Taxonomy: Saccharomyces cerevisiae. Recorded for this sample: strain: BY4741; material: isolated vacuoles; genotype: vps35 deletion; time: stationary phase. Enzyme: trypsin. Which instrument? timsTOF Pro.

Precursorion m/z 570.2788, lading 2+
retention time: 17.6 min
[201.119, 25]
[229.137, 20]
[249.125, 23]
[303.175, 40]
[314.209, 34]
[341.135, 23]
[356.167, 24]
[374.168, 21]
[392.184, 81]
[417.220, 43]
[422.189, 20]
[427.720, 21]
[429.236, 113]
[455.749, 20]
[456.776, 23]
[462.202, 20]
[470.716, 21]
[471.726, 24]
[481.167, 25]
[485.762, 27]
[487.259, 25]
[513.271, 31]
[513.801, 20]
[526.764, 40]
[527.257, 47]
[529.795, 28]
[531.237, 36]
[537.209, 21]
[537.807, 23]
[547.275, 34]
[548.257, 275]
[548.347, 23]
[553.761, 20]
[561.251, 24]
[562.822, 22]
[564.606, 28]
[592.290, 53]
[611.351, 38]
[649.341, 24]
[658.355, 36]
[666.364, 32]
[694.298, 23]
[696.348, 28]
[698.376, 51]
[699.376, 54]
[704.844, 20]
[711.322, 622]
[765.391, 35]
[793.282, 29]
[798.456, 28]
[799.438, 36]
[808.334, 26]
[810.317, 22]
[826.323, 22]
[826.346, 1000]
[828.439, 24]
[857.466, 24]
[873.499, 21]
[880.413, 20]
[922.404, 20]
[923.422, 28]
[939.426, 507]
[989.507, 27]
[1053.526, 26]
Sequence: SLLDYMNQR, probability 0.99
PTMs: none
Chemical formula: C48H78N14O16S
Monoisotopic mass: 1138.5441 Da
Mass error: -0.9 ppm
Bond coverage: 7 of 8
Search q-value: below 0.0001
Peak annotations:
m/z 826.346: y6
m/z 711.322: y5
m/z 939.426: y7
m/z 548.257: y4
m/z 429.236: b4
m/z 392.184: int LDY
m/z 592.290: b5
m/z 417.220: y3
m/z 303.175: y2
m/z 526.764: y8^2+
m/z 531.237: y4-NH3
m/z 314.209: b3
m/z 808.334: y6-H2O
m/z 356.167: y5^2+
m/z 694.298: y5-NH3
m/z 537.209: int YMNQ
m/z 922.404: y7-NH3